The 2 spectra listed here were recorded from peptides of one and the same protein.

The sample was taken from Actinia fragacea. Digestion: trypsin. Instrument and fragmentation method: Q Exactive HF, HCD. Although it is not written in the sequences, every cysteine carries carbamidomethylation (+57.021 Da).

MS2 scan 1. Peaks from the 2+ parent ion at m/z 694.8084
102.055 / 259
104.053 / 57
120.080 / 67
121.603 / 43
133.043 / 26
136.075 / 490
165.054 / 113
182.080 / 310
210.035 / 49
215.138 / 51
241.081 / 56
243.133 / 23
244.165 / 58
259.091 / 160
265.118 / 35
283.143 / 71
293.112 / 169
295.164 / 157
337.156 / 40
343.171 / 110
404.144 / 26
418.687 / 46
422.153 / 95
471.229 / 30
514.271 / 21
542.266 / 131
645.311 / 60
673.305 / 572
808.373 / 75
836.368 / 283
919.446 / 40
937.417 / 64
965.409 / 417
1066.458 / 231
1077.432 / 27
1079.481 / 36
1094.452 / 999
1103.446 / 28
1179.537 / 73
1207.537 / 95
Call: RADQAMYEELY - very high
Annotated peaks:
102.055 / 259 = Imm-E
104.053 / 57 = Imm-M
120.080 / 67 = ?
121.603 / 43 = ?
133.043 / 26 = ?
136.075 / 490 = Imm-Y
165.054 / 113 = ?
182.080 / 310 = y(1)
210.035 / 49 = ?
215.138 / 51 = int(EL-CO)
241.081 / 56 = int(EE-H2O)
243.133 / 23 = int(EL)
244.165 / 58 = ?
259.091 / 160 = int(EE)
265.118 / 35 = int(YE-CO)
283.143 / 71 = ?
293.112 / 169 = int(YE)
295.164 / 157 = y(2)
337.156 / 40 = b(6)++
343.171 / 110 = b(3)
404.144 / 26 = int(YEE-H2O)
418.687 / 46 = b(7)++
422.153 / 95 = int(YEE)
471.229 / 30 = b(4)
514.271 / 21 = a(5)
542.266 / 131 = b(5)
645.311 / 60 = a(6)
673.305 / 572 = b(6)
808.373 / 75 = a(7)
836.368 / 283 = b(7)
919.446 / 40 = ?
937.417 / 64 = a(8)
965.409 / 417 = b(8)
1066.458 / 231 = a(9)
1077.432 / 27 = b(9)-NH3
1079.481 / 36 = ?
1094.452 / 999 = b(9)
1103.446 / 28 = ?
1179.537 / 73 = a(10)
1207.537 / 95 = b(10)

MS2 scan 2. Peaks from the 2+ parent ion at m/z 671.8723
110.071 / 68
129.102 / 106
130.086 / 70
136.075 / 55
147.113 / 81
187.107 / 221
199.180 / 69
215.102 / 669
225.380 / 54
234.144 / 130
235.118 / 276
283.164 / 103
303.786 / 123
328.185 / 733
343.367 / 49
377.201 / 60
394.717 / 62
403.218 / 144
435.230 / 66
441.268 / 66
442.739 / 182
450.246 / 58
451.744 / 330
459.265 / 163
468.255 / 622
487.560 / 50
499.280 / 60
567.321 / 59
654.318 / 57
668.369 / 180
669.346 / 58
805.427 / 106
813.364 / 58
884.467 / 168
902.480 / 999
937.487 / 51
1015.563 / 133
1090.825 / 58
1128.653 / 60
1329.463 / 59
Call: DVILPHTVPHSK - high
Annotated peaks:
110.071 / 68 = Imm-H
129.102 / 106 = y(1)-H2O
130.086 / 70 = y(1)-NH3
136.075 / 55 = ?
147.113 / 81 = y(1)
187.107 / 221 = a(2)
199.180 / 69 = ?
215.102 / 669 = b(2)
225.380 / 54 = ?
234.144 / 130 = y(2)
235.118 / 276 = int(PH)
283.164 / 103 = ?
303.786 / 123 = ?
328.185 / 733 = b(3)
343.367 / 49 = ?
377.201 / 60 = ?
394.717 / 62 = ?
403.218 / 144 = y(7)++
435.230 / 66 = int(PHTV)
441.268 / 66 = b(4)
442.739 / 182 = y(8)-H2O++
450.246 / 58 = y(4)-H2O
451.744 / 330 = y(8)++
459.265 / 163 = ?
468.255 / 622 = y(4)
487.560 / 50 = ?
499.280 / 60 = y(9)-H2O++
567.321 / 59 = y(5)
654.318 / 57 = ?
668.369 / 180 = y(6)
669.346 / 58 = int(PHTVPH)
805.427 / 106 = y(7)
813.364 / 58 = ?
884.467 / 168 = y(8)-H2O
902.480 / 999 = y(8)
937.487 / 51 = ?
1015.563 / 133 = y(9)
1090.825 / 58 = ?
1128.653 / 60 = y(10)
1329.463 / 59 = ?

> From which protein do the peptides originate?
DELTA-actitoxin-Afr1c (A0A515MEN7).

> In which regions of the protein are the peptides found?
DVILPHTVPHSK (58-69), RADQAMYEELY (127-137).

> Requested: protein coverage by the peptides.
13% of the sequence (23 out of 179 residues).